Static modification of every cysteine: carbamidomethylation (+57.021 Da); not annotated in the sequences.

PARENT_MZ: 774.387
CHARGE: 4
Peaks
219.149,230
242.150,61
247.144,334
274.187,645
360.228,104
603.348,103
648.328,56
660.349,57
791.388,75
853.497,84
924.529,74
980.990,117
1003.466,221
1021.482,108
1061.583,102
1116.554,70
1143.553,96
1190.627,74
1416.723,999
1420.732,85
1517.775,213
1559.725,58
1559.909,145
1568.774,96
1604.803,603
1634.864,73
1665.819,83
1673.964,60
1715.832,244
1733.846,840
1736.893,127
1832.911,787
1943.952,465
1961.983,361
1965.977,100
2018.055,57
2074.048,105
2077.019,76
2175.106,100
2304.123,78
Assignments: 274.187 [y2 +VR] | 603.348 [y5 +ITD] | 924.529 [y8 +AHI] | 1061.583 [y9 +H] | 1190.627 [y10 +E] | 1416.723 [y12 +PE] | 1517.775 [y13 +T] | 1604.803 [y14 +S] | 1733.846 [y15 +E] | 1832.911 [y16 +V] | 980.990 [y17^2 +Q] | 2074.048 [y18 +L] | 2175.106 [y19 +T] | 247.144 [b2 +VF] | 360.228 [b3 +I] | 660.349 [b5 +WN] | 791.388 [b6 +M] | 1021.482 [b8 +ET] | 1715.832 [y15-H2O] | 1943.952 [y17-NH3] | 1003.466 [b8-H2O] | 1116.554 [b9-H2O] | 219.149 [a2] | 242.150 [internal-LQ]
Putative peptide: VFIWNMETLQVESTPEEHAHIITDVR (99%)
Formula: C138H212N36O43S | Calculated mass: 3093.5230 Da | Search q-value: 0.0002 | Neutral mass: 3093.519 Da

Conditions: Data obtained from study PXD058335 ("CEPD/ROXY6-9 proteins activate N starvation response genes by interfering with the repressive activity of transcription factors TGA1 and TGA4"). This sample is of Arabidopsis thaliana origin. Sample conditions: strain: Col-0; material: root; treatment: biotin 150 µM, 1 h; extract: streptavidin pull-down of biotinylated proteins. Protein digestion was performed with trypsin. Source instrument: Q Exactive HF. Multiply charged fragments may be listed at their singly charged m/z, since the data were charge-deconvoluted.